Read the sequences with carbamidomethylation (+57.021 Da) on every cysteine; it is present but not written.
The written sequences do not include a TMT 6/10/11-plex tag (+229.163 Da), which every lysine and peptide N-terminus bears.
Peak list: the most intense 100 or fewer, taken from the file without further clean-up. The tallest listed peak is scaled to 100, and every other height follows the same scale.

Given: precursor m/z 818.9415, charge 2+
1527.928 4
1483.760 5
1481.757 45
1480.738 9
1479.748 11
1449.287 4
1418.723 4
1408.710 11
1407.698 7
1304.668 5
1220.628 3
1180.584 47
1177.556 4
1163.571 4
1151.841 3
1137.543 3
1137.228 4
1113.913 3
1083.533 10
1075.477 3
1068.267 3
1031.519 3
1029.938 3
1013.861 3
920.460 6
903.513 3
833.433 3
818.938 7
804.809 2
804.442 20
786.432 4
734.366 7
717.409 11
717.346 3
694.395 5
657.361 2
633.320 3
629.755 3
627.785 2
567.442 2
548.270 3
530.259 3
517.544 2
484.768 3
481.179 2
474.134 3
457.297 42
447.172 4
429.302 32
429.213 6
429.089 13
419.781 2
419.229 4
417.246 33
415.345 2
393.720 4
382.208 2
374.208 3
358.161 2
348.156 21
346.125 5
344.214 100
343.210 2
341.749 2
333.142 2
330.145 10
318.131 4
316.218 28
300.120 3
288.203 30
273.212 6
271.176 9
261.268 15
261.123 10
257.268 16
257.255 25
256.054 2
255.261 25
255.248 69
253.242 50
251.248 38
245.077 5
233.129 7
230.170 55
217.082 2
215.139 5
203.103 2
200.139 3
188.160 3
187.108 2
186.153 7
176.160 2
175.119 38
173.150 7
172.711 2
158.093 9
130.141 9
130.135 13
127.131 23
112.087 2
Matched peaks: Imm-R-NH3 at 112.087, tag reporter at 127.131, tag reporter at 130.135, tag reporter at 130.141, y1-NH3 at 158.093, y1 at 175.119, internal SV at 187.108, internal TT at 203.103, internal TD at 217.082, tag ion at 230.170, internal PY-CO at 233.129, internal DE at 245.077, internal PY at 261.123, y2-NH3 at 271.176, y2 at 288.203, internal TTD-H2O at 300.120, a1 at 316.218, internal TTD at 318.131, internal PYS-H2O at 330.145, b1 at 344.214, internal TDE at 346.125, internal PYS at 348.156, internal DEL at 358.161, internal LPY at 374.208, y3 at 417.246, a2 at 429.302, internal TTDE at 447.172, b2 at 457.297, internal PYSVT at 548.270, y5 at 633.320, y6-NH3 at 717.346, b4 at 717.409, y6 at 734.366, b5-H2O at 786.432, b5 at 804.442, parent++ at 818.938, y7 at 833.433, b6 at 903.513, y8 at 920.460, y9 at 1083.533, y10 at 1180.584, b9 at 1220.628
Candidates, best first:
1. NLPYSVTTDELR (99%)
Modified residues: only the fixed ones
Chemical formula: C69[13C]4H118N17[15N]O24
Monoisotopic mass: 1635.8671 Da
Precursor mass error: +0.8 ppm
Share of listed intensity explained: 57%
Bonds covered: 10 of 11
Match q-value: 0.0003
From protein: Nucleolin (A0A3Q2CX89)
Location: 367-378
Observed mass: 1635.868 Da
Residues whose order the peaks leave open: T8-D9

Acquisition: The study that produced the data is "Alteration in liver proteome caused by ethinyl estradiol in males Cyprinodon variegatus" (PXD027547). The sample originates from Cyprinodon variegatus. Recorded for this sample: run type: fraction series; material: liver; sex: male; TMT mix: 5 ethinyl estradiol 100 ng/L pools and 5 solvent control (DMSO) pools; time: 7 days exposure. Enzymatic digestion was performed using trypsin. MS instrument: LTQ Orbitrap Elite.